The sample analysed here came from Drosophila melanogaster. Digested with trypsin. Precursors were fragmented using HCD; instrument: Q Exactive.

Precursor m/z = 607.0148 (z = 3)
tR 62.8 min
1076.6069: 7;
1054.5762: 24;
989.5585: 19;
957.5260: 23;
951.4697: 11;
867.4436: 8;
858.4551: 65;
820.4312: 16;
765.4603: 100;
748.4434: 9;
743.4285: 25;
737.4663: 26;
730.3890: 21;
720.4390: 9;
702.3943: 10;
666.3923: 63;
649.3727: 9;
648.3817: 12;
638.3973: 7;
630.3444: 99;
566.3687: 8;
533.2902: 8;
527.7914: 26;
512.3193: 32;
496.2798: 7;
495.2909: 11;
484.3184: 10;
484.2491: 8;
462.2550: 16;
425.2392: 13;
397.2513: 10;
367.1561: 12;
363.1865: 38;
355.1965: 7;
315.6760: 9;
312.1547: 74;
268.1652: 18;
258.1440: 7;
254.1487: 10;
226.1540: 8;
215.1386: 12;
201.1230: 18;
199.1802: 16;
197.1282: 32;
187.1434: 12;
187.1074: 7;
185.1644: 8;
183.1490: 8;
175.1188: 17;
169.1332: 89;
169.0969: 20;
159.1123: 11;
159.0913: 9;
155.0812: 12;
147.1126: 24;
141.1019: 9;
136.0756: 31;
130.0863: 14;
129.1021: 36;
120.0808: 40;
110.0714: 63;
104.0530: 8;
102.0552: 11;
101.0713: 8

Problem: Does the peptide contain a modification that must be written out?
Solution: Nope.

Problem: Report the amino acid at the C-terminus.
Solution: Lysine, written K.

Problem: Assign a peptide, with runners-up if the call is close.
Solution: KGVNLPGVPVDLPAVSEK [99%]

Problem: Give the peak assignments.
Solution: 147.1126 y1, 363.1865 y3, 462.2550 y4, 533.2902 y5, 630.3444 y6, 315.6760 y6 2+, 743.4285 y7, 858.4551 y8, 957.5260 y9, 1054.5762 y10, 527.7914 y10 2+, 512.3193 b5, 666.3923 b7, 765.4603 b8, 1076.6069 b11, 129.1021 y1-H2O, 130.0863 y1-NH3, 258.1440 y2-H2O, 702.3943 y14-NH3 2+, 169.0969 b2-NH3, 268.1652 b3-NH3, 495.2909 b5-NH3, 648.3817 b7-H2O, 638.3973 a7, 737.4663 a8, 155.0812 internal-PG, 159.1123 internal-VS-CO, 169.1332 internal-VP-CO, 187.1074 internal-VS, 197.1282 internal-VP, 254.1487 internal-PGV, 312.1547 internal-PVD, 355.1965 internal-PAVS, 425.2392 internal-PVDL, 102.0552 immonium E

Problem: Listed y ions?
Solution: y1, y3, y4, y5, y6, y7, y8, y9 and y10.

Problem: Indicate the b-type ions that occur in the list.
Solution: b5, b7, b8 and b11.

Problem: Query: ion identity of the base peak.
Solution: That's b8 at m/z 765.4603, in other words the first 8 residues (KGVNLPGV), charge 1+.

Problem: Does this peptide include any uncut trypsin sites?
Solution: Yes: after K1 (1 in all).